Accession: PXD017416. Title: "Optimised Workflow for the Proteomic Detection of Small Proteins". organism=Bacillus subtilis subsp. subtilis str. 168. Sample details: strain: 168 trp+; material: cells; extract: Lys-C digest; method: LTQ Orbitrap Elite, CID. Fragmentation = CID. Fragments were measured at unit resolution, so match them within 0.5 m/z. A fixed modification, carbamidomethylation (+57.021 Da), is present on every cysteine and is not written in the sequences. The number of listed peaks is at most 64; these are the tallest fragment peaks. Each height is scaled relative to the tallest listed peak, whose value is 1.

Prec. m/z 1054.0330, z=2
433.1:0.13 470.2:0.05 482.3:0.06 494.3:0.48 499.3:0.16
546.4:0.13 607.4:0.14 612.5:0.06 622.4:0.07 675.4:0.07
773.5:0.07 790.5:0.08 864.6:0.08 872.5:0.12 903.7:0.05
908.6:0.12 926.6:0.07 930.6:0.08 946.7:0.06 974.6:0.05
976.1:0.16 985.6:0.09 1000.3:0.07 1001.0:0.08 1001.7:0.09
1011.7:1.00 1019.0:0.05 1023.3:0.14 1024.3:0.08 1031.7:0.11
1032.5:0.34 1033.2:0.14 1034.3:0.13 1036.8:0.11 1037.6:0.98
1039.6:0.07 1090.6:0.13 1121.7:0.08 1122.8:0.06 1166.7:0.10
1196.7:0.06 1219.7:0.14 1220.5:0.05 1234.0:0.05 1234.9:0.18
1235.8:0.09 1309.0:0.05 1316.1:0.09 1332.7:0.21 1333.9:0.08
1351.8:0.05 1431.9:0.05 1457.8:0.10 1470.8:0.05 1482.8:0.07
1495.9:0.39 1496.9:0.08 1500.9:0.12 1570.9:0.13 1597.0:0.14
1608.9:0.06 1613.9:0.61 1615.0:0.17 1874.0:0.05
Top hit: [+43.0058]-IVNEIYLECHSVLPYSK
P(correct): 80%
Observed mass: 2106.051 Da
Marked peaks:
433.1:0.13[none] 470.2:0.05[none] 482.3:0.06[b4-NH3] 494.3:0.48[y4] 499.3:0.16[b4]
546.4:0.13[none] 607.4:0.14[y5] 612.5:0.06[b5] 622.4:0.07[none] 675.4:0.07[none]
773.5:0.07[none] 790.5:0.08[none] 864.6:0.08[none] 872.5:0.12[none] 903.7:0.05[none]
908.6:0.12[none] 926.6:0.07[y15(2+)] 930.6:0.08[y8] 946.7:0.06[none] 974.6:0.05[none]
976.1:0.16[y16(2+)] 985.6:0.09[none] 1000.3:0.07[none] 1001.0:0.08[none] 1001.7:0.09[none]
1011.7:1.00[none] 1019.0:0.05[none] 1023.3:0.14[none] 1024.3:0.08[none] 1031.7:0.11[none]
1032.5:0.34[none] 1033.2:0.14[none] 1034.3:0.13[none] 1036.8:0.11[none] 1037.6:0.98[none]
1039.6:0.07[none] 1090.6:0.13[y9] 1121.7:0.08[none] 1122.8:0.06[none] 1166.7:0.10[none]
1196.7:0.06[none] 1219.7:0.14[y10] 1220.5:0.05[none] 1234.0:0.05[none] 1234.9:0.18[none]
1235.8:0.09[none] 1309.0:0.05[none] 1316.1:0.09[none] 1332.7:0.21[y11] 1333.9:0.08[none]
1351.8:0.05[none] 1431.9:0.05[none] 1457.8:0.10[none] 1470.8:0.05[none] 1482.8:0.07[b12-H2O]
1495.9:0.39[y12] 1496.9:0.08[y12 M+1] 1500.9:0.12[b12] 1570.9:0.13[none] 1597.0:0.14[b13-NH3]
1608.9:0.06[y13] 1613.9:0.61[b13] 1615.0:0.17[b13 M+1] 1874.0:0.05[b15]